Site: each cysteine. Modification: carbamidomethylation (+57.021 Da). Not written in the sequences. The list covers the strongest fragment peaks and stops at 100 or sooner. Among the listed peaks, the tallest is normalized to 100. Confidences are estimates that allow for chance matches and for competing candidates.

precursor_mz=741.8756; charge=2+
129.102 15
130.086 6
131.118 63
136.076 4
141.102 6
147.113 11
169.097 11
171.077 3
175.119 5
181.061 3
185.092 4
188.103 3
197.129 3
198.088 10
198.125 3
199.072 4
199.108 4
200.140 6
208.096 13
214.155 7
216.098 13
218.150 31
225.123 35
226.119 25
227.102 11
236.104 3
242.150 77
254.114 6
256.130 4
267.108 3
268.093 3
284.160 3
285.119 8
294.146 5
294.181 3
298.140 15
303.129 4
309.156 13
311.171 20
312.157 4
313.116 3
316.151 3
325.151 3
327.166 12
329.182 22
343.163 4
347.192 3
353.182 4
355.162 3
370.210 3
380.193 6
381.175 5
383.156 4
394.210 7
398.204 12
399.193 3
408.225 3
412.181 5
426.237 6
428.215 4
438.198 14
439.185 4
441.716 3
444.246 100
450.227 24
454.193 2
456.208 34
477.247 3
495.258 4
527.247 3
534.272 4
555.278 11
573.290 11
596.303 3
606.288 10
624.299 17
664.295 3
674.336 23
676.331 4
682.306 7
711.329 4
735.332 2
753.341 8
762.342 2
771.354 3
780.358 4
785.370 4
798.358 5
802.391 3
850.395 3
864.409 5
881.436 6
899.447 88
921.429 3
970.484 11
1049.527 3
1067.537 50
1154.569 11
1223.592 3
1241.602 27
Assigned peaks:
147.113	y1
218.150	y2
347.192	y3
444.246	y4
573.290	y5
674.336	y6
802.391	y7
899.447	y8
450.227	y8^2
970.484	y9
1067.537	y10
534.272	y10^2
1154.569	y11
1241.602	y12
242.150	b2
329.182	b3
129.102	y1-18
130.086	y1-17
200.140	y2-18
426.237	y4-18
555.278	y5-18
785.370	y7-17
881.436	y8-18
441.716	y8-17^2
1049.527	y10-18
1223.592	y12-18
676.331	y13-18^2
225.123	b2-17
311.171	b3-18
312.157	b3-17
398.204	b4-18
495.258	b5-18
214.155	a2
141.102	int(PA-28)
169.097	int(PA)
185.092	int(SP)
188.103	int(QS-28)
198.088	int(QS-18)
198.125	int(PQ-28)
199.108	int(EP-28)
216.098	int(QS)
226.119	int(PQ)
227.102	int(EP)
256.130	int(SPA)
285.119	int(QSS-18)
298.140	int(PEA)
303.129	int(QSS)
309.156	int(PQT-18)
327.166	int(PQT)
343.163	int(SSPA)
353.182	int(SPAP)
394.210	int(PAPQ)
456.208	int(PQTE)
624.299	int(PAPQTE)
682.306	int(PQTEPE)
Best match: IQSSPAPQTEPEAK
Assignment confidence: very strong
Molecular formula: C63H103N17O24
Monoisotopic mass: 1481.7362 Da
Precursor mass error: +0.3 ppm
Backbone bonds with an ion: 12 of 13
From protein: Ion-translocating oxidoreductase complex subunit E (nqrD, Q73PG4)
Location: 202-215
Taxon: Treponema denticola
Observed mass: 1481.737 Da
Stretches of unproven order: I1-Q2

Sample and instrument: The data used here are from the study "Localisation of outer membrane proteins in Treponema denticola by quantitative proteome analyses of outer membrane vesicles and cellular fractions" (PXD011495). Sample from Treponema denticola ATCC 35405. Conditions of this sample: strain: ATCC 35405. Digestion enzyme: trypsin. How were the spectra acquired? On Q Exactive, using HCD.